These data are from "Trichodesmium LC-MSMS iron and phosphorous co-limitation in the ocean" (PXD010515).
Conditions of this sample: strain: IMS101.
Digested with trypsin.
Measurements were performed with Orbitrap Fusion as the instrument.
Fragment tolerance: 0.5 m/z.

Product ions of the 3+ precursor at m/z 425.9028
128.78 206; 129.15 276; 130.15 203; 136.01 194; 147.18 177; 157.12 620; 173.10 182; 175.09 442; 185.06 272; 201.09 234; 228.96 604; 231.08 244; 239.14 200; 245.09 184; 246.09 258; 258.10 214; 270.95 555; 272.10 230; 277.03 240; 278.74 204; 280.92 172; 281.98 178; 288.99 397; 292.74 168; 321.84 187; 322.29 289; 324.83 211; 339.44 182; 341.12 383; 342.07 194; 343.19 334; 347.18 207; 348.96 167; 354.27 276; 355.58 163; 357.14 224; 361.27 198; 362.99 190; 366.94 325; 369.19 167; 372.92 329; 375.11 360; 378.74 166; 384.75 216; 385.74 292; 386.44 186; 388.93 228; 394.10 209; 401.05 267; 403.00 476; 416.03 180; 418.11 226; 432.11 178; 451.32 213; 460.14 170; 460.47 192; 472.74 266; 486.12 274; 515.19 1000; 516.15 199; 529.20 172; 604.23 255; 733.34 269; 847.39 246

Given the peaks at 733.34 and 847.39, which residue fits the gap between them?
The spacing comes out at 114.05. That corresponds to asparagine (N), residue mass 114.04.

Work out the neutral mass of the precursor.
A neutral mass of 1274.687 Da follows from (m/z − 1.00728) × 3.

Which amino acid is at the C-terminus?
K, that is, lysine.

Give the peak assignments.
147.18 [y(1)], 157.12 [a(2)], 185.06 [b(2)], 246.09 [y(2)], 357.14 [y(3)-H2O], 366.94 [y(6)++], 375.11 [y(3)], 451.32 [b(8)++], 472.74 [y(8)++], 733.34 [y(6)], 847.39 [y(7)]

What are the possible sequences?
{"AIFPNTKEEVK": 0.99}

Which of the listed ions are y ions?
y1, y2, y3, y6, y7 and y8.